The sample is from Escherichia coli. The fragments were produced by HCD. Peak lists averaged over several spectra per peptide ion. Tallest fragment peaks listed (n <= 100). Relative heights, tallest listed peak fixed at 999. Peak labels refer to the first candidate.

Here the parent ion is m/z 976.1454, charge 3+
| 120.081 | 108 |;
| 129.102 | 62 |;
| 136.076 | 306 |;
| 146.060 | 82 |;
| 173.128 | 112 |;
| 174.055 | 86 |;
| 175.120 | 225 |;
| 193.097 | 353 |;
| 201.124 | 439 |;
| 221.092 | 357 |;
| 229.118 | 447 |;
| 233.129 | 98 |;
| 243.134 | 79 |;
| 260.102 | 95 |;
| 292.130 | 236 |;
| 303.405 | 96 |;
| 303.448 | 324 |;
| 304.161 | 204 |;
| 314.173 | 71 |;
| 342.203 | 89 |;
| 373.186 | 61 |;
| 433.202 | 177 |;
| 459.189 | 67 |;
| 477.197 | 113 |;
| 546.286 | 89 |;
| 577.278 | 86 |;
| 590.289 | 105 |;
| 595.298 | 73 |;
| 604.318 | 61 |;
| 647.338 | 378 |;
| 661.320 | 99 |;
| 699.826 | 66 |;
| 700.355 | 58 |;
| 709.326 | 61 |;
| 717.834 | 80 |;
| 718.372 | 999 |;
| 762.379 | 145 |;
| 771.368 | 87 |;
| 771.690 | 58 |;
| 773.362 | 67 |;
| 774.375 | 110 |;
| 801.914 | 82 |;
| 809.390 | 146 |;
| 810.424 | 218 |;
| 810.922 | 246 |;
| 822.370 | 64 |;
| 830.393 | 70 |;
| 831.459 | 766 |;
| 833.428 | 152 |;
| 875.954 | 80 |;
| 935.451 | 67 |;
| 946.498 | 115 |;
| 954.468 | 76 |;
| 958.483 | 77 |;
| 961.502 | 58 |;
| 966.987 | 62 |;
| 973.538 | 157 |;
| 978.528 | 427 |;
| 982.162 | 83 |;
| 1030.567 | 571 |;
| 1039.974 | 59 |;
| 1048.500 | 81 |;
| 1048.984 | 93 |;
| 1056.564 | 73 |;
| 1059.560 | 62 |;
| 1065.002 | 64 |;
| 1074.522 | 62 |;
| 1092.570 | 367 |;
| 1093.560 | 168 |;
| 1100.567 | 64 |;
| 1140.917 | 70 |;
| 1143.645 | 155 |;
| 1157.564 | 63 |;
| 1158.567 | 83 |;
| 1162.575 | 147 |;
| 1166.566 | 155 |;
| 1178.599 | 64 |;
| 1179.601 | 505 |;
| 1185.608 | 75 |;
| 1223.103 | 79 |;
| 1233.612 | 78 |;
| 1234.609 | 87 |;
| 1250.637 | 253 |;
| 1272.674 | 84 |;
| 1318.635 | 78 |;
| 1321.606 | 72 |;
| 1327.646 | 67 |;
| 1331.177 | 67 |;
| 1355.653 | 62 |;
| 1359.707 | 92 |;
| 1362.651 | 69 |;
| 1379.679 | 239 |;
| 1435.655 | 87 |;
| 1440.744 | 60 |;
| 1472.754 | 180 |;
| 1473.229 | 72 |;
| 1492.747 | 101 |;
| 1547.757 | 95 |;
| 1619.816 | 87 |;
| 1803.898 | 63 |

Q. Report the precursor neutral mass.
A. 2925.414 Da = 3 × (m/z − 1.00728).

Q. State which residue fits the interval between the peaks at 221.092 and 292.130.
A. Delta = 71.038; match: alanine (A) (residue mass 71.037).

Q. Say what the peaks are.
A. 175.120 [y1]; 304.161 [y2]; 433.202 [y3]; 546.286 [y4]; 647.338 [y5]; 718.372 [y6]; 831.459 [y7]; 978.528 [y8]; 1092.570 [y9]; 1179.601 [y10]; 590.289 [y10^2]; 1250.637 [y11]; 1379.679 [y12]; 1492.747 [y13]; 1166.566 [y21^2]; 1223.103 [y22^2]; 221.092 [b2]; 292.130 [b3]; 595.298 [b5]; 1321.606 [b12]; 717.834 [b13^2]; 1547.757 [b14]; 774.375 [b14^2]; 1048.500 [b19^2]; 700.355 [y6-18]; 961.502 [y8-17]; 1162.575 [y10-17]; 1233.612 [y11-17]; 1362.651 [y12-17]; 1803.898 [y16-17]; 1100.567 [y20-17^2]; 1157.564 [y21-18^2]; 577.278 [b5-18]; 709.326 [b13-17^2]; 830.393 [b15-17^2]; 1039.974 [b19-17^2]; 193.097 [a2]; 173.128 [SL-28 internal]; 201.124 [SL internal]; 229.118 [LD internal]; 243.134 [IE internal]; 314.173 [IEA internal]; 120.081 [imm. F]; 136.076 [imm. Y]; 1048.984 [b19^2 13C]; 1093.560 [y9 13C]; 1234.609 [y11-17 13C]

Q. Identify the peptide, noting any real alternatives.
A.
* GYAW(kyn)LDTGTHQSLIEASNFIATIEER | 99%

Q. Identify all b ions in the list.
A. b2, b3, b5, b12, b13, b14 and b19.